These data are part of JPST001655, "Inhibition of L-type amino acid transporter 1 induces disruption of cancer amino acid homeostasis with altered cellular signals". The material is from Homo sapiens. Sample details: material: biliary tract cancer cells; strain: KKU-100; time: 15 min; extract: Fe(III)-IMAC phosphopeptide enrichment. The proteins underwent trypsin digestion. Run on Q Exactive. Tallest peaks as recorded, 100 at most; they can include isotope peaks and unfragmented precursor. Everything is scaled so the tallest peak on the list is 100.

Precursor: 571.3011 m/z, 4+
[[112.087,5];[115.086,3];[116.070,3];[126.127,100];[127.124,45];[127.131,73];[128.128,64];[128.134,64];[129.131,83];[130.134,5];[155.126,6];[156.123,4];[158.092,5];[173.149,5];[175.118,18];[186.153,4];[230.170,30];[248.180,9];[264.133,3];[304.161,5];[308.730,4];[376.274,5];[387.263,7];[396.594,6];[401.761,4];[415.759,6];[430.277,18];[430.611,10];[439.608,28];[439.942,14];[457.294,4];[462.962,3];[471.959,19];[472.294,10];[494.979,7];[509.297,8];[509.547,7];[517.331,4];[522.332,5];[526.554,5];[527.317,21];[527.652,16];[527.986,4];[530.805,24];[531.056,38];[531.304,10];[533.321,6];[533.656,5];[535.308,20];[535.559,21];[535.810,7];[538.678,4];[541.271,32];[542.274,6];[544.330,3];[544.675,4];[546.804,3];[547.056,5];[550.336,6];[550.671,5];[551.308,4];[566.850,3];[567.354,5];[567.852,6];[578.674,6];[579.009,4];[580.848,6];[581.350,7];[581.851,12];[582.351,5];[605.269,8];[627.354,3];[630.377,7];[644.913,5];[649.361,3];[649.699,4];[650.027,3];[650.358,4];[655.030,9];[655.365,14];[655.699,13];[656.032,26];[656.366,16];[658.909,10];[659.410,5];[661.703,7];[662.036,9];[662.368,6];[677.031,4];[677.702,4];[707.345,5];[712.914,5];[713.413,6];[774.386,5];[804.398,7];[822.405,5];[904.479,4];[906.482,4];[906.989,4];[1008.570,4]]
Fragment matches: y1+ = 175.118; y2+ = 304.161; y5+ = 605.269; b4++ = 415.759; b5+++ = 396.594; b6++ = 658.909; b6+++ = 439.608; b7+++ = 471.959; y1-NH3+ = 158.092; y5-CH4SO+ = 541.271; precursor-H3PO4++++ = 546.804; imm R-NH3 = 112.087; whole tag = 230.170; tag reporter = 126.127; tag reporter = 127.124; tag reporter = 127.131; tag reporter = 128.128; tag reporter = 128.134; tag reporter = 129.131; tag reporter = 130.134; b6+++ 13C = 439.942; b7+++ 13C = 472.294; y5-CH4SO+ 13C = 542.274; precursor-H3PO4++++ 13C = 547.056; b6++ 13C = 659.410
Hits:
  (tmt)-GK(tmt)GEK(tmt)EPPS(ph)PGM(ox)ER (prob. 95%)
Modifications: a TMT 6/10/11-plex tag on the N-terminus, a TMT 6/10/11-plex tag on K2, a TMT 6/10/11-plex tag on K5, phosphorylation on S9 and oxidation on M12
Formula: C86[13C]12H164N22[15N]3O32PS
Monoisotopic mass: 2281.1746 Da
Backbone bonds with an ion: 7 of 13
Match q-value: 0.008
Order taken from the database: G1-E4, P8-S9, P10-M12